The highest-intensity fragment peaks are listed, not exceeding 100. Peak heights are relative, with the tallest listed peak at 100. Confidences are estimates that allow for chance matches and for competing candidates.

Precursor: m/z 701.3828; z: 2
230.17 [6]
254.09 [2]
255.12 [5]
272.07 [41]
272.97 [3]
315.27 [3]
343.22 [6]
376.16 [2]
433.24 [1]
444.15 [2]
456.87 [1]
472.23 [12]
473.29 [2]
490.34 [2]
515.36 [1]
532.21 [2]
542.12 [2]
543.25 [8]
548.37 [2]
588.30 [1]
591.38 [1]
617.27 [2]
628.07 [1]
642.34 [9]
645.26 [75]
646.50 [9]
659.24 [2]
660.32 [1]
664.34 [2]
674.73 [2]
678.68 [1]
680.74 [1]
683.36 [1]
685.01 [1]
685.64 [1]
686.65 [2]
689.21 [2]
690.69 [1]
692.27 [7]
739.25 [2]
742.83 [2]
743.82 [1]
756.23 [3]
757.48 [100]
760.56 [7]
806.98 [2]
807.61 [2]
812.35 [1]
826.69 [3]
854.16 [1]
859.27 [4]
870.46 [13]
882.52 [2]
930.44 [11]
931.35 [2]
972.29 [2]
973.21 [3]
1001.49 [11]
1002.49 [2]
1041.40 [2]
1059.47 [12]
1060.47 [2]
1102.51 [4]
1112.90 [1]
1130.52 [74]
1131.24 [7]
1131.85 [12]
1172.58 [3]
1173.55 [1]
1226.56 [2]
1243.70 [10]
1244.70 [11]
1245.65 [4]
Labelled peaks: 272.07 y2 +PR, 532.21 y4 +ME, 645.26 y5 +L, 859.27 y7 +VD, 930.44 y8 +A, 1059.47 y9 +E, 343.22 b1 +(+229.16)-L, 472.23 b2 +E, 543.25 b3 +A, 642.34 b4 +V, 757.48 b5 +D, 870.46 b6 +L, 1001.49 b7 +M, 1130.52 b8 +E, 254.09 y2-H2O, 255.12 y2-NH3, 315.27 a1, 1102.51 a8, 692.27 p-H2O^2, 473.29 b2 M+1, 931.35 y8 M+1, 1002.49 b7 M+1, 1060.47 y9 M+1
Sequences that fit:
1. (+229.16)-LEAVDLMEPR (prob. 99%)
Modifications: a TMT 6/10/11-plex tag on the N-terminus
Calculated monoisotopic mass: 1400.7536 Da
Error: -1.8 ppm
Explained intensity: 75%
Observed mass: 1400.751 Da
Order taken from the database: P9-R10

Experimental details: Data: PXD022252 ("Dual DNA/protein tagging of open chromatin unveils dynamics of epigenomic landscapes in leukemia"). Biological source: Homo sapiens. Conditions of this sample: material: nuclear lysate; extract: streptavidin enrichment of biotin-tagged chromatin proteins. The proteins were cleaved with trypsin. Fragment spectra were generated by CID and measured on LTQ Orbitrap. Fragment m/z values are accurate only to about 0.5.